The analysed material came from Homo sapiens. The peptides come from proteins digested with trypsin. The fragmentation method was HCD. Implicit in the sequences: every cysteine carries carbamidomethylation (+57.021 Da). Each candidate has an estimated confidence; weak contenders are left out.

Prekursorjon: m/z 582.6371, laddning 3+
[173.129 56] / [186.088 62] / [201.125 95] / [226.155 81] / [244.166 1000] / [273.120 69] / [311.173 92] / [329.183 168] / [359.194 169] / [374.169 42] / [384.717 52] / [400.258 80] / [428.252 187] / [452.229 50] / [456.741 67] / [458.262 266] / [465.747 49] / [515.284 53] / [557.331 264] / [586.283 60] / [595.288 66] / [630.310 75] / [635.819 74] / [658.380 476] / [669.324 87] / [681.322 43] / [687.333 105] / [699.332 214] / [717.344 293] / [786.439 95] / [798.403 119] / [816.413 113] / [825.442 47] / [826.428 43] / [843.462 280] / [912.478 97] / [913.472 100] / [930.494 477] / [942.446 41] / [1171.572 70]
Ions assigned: 244.166 = y2, 359.194 = y3, 458.262 = y4, 557.331 = y5, 658.380 = y6, 786.439 = y7, 843.462 = y8, 930.494 = y9, 465.747 = y9(2+), 201.125 = b2, 329.183 = b3, 428.252 = b4, 515.284 = b5, 630.310 = b6, 717.344 = b7, 816.413 = b8, 226.155 = y2-18, 384.717 = y7-18(2+), 825.442 = y8-18, 826.428 = y8-17, 912.478 = y9-18, 913.472 = y9-17, 456.741 = y9-18(2+), 311.173 = b3-18, 699.332 = b7-18, 798.403 = b8-18, 1171.572 = b12-18, 173.129 = a2, 400.258 = a4, 186.088 = int GQ, 273.120 = int SGQ, 374.169 = int SGQT
Likeliest peptide: LSQVSDSVSGQTVVDPK, 99%
Mods: none | Chemical formula: C73H124N20O29 | Monoisotopic mass: 1744.8843 Da | Precursor error: +3.0 ppm | Protein match: Pre-mRNA-processing factor 6 (PRPF6, O94906) | Protein positions: 255-271